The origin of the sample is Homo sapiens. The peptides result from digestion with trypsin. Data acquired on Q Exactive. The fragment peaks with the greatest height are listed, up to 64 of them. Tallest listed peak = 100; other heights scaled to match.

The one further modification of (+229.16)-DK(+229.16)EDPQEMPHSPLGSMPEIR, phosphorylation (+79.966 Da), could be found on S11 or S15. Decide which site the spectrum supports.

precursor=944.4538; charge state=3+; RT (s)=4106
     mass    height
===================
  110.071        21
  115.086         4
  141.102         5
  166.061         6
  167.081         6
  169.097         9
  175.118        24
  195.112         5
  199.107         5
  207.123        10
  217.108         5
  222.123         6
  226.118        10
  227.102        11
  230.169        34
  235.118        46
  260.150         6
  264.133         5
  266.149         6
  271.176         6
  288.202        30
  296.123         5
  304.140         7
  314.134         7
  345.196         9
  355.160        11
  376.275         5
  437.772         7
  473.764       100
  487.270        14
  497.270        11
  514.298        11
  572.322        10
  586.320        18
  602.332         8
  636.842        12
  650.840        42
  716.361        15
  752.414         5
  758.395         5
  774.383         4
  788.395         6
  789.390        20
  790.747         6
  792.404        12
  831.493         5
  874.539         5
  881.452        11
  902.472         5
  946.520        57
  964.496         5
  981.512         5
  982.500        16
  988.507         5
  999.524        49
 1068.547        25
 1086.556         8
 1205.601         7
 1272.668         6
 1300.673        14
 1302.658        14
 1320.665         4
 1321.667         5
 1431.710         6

It is S11, and not S15, that fits y7 at 789.390, y8 at 902.472 and y9 at 999.524. (+229.16)-DK(+229.16)EDPQEMPHS(+79.97)PLGSMPEIR, with S11 as the site.

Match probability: 99%
Peak annotations: {"110.071": "imm. H", "175.118": "y1", "199.107": "internal-PE-CO", "207.123": "internal-PH-CO", "226.118": "internal-PQ", "227.102": "internal-PE", "230.169": "tag ion", "235.118": "internal-PH", "271.176": "y2-NH3", "288.202": "y2", "345.196": "b1", "355.160": "internal-PQE", "473.764": "b4 2+", "497.270": "y4-NH3", "514.298": "y4", "586.320": "b6 2+", "602.332": "internal-K(+229.16)ED", "650.840": "b7 2+", "716.361": "b8 2+", "789.390": "y7", "831.493": "b3", "902.472": "y8", "946.520": "b4", "981.512": "y9-H2O", "982.500": "y9-NH3", "999.524": "y9", "1068.547": "y10-H3PO4", "1205.601": "y11-H3PO4", "1300.673": "b7", "1302.658": "y12-H3PO4", "1431.710": "b8"}